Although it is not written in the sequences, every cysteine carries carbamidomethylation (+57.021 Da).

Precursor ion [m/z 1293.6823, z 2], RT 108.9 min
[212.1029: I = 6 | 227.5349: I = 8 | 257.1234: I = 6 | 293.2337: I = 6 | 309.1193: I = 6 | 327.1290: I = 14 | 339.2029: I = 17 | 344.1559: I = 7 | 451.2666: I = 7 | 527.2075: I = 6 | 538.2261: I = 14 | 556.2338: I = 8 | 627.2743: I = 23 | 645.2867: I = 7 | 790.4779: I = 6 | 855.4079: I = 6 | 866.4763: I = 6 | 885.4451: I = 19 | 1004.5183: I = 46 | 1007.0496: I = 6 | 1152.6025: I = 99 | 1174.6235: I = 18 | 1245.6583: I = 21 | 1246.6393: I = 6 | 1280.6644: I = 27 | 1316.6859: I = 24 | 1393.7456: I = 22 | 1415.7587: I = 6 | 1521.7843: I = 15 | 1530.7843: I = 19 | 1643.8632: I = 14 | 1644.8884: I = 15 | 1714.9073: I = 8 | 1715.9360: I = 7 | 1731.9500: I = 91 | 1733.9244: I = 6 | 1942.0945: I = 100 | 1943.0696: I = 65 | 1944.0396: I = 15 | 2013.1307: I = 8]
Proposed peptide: ESQQTAPLPLQLQPGIAFSEYLR
Estimated probability: 90%
Alternative assignments: nothing close
Modified residues: none
Matched intensity: 61%
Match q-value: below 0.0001
Protein's organism: Myxococcus xanthus
Residues the ladder does not order: E1-T5, P7-L8, P9-L10, P14-I16, A17-E20, Y21-R23
Ion assignments:
257.1234 → QQ internal
327.1290 → b(3)-18
339.2029 → PLQ internal
344.1559 → SQQ internal
451.2666 → y(3)
556.2338 → b(5)-18
627.2743 → b(6)-18
645.2867 → b(6)
855.4079 → b(8)
866.4763 → y(15)^2
885.4451 → y(7)
1007.0496 → y(18)^2
1152.6025 → y(10)
1280.6644 → y(11)
1393.7456 → y(12)
1521.7843 → y(13)
1714.9073 → y(15)-17
1731.9500 → y(15)
1942.0945 → y(17)
2013.1307 → y(18)

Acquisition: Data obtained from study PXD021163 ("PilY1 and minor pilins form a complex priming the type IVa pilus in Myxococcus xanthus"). The sample was sourced from Myxococcus xanthus DK 1622. Sample conditions: strain: DK1622 derivative. Digestion was done with trypsin. The mass spectrometer was Q Exactive.